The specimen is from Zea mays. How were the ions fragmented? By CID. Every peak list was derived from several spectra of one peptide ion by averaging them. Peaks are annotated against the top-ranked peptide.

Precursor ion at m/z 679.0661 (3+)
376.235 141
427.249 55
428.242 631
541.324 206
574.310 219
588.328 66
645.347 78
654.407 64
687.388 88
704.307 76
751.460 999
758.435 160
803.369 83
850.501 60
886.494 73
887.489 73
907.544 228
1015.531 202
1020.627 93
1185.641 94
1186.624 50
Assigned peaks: 751.460 = y7, 428.242 = y4, 907.544 = y9, 574.310 = b5, 541.324 = y5, 1015.531 = b9, 758.435 = b7, 376.235 = y7^2+, 1185.641 = b11, 1020.627 = y10, 687.388 = b6, 887.489 = b8 isotope, 886.494 = b8, 654.407 = y6, 427.249 = b4
Sequences that fit:
  LVVDFIAQELGVPLLPPSK, 99%
Modifications: none | Chemical formula: C97H159N21O26 | Share of listed intensity explained: 89% | Order taken from the database: L1-D4, P16-K19